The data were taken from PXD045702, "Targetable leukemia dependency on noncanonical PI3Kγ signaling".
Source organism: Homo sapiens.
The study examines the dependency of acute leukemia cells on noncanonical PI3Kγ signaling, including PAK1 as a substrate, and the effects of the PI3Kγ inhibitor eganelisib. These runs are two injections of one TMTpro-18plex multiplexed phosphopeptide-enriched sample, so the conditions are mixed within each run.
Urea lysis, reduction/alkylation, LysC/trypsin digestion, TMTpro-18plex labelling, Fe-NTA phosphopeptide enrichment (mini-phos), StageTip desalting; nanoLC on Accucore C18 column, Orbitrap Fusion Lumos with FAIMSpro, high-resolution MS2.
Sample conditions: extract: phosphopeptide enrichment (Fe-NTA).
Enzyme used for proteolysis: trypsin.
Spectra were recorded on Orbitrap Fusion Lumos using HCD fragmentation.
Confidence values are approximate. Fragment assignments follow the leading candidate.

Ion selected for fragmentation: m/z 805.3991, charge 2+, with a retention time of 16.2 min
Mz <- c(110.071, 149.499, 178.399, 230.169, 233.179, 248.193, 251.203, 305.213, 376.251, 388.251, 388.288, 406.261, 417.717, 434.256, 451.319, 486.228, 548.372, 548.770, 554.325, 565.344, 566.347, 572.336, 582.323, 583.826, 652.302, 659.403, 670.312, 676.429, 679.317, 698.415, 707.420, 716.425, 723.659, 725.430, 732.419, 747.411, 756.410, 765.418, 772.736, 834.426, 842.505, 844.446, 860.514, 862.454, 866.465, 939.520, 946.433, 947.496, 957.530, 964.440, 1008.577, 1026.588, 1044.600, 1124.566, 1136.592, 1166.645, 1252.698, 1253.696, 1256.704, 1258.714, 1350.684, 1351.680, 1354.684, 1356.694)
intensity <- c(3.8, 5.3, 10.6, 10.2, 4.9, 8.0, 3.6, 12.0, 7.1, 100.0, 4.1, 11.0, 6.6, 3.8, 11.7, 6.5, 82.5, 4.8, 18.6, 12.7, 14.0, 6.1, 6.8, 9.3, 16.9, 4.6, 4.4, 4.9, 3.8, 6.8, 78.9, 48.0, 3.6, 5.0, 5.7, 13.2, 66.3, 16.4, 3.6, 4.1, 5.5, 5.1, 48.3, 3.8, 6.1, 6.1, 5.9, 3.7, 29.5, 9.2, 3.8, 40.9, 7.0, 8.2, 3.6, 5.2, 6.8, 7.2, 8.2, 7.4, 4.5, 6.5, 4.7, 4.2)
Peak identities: 451.32 y1, 548.37 y2, 676.43 y3, 860.51 y5, 1124.57 y7, 486.23 b1, 659.40 y3-NH3, 842.51 y5-H2O, 1026.59 y7-H3PO4, 652.30 b3-H3PO4, 964.44 b6-H3PO4, 756.41 prec-H3PO4++, 305.21 intact tag
Suggested sequence: [TMTpro]-T[Phospho]PS[Phospho]PSQPK[TMTpro] - medium, 75%; [TMTpro]-T[Phospho]PSPS[Phospho]QPK[TMTpro] - very low, 25%
The doubt is over which residue is modified.
Protein match: Sister chromatid cohesion protein PDS5 homolog B (PDS5B, Q9NTI5) | Neutral mass: 1608.784 Da